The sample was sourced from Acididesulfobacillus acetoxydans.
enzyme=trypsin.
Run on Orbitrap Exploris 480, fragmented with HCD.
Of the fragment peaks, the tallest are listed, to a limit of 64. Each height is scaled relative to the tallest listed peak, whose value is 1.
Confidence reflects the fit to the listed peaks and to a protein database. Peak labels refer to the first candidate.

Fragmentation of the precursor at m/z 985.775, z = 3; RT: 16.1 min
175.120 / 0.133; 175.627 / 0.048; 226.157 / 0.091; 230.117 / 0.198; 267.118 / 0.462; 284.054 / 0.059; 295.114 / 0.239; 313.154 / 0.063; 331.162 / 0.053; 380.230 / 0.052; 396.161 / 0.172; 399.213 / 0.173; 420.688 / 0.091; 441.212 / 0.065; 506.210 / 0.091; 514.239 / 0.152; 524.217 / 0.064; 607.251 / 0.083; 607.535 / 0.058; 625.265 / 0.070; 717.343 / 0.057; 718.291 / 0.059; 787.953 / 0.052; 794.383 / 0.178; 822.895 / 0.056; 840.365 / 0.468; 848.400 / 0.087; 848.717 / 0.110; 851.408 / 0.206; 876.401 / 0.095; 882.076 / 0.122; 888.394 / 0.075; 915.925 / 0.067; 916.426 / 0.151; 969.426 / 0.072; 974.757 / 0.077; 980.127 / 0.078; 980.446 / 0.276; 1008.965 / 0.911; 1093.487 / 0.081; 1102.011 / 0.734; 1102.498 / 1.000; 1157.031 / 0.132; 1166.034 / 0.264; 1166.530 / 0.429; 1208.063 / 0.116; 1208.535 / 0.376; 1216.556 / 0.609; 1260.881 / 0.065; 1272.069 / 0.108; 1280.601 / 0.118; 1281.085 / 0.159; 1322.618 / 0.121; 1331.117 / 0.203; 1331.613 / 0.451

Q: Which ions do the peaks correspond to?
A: 175.120 (y1), 399.213 (y3), 514.239 (y4), 840.365 (y8), 420.688 (y8^2+), 969.426 (y9), 1208.535 (y12), 717.343 (y14^2+), 794.383 (y16^2+), 822.895 (y17^2+), 851.408 (y18^2+), 915.925 (y19^2+), 980.446 (y20^2+), 1008.965 (y21^2+), 1102.011 (y22^2+), 1166.034 (y23^2+), 1216.556 (y24^2+), 1280.601 (y25^2+), 1331.117 (y26^2+), 295.114 (b2), 396.161 (b3), 524.217 (b4), 625.265 (b5), 1093.487 (y11-H2O), 1157.031 (y23-H2O^2+), 1208.063 (y24-NH3^2+), 1272.069 (y25-NH3^2+), 1322.618 (y26-NH3^2+), 506.210 (b4-H2O), 607.251 (b5-H2O), 267.118 (a2), 226.157 (int PK), 230.117 (int TQ), 313.154 (int TQT-H2O), 331.162 (int TQT), 380.230 (int PGPK), 1166.530 (y23^2+ isotope), 1331.613 (y26^2+ isotope)

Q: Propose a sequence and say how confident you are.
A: MYTQTQWGEEGGPGPKPAAEPGGDDSHR, 0.99

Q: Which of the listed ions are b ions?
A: b2, b3, b4 and b5.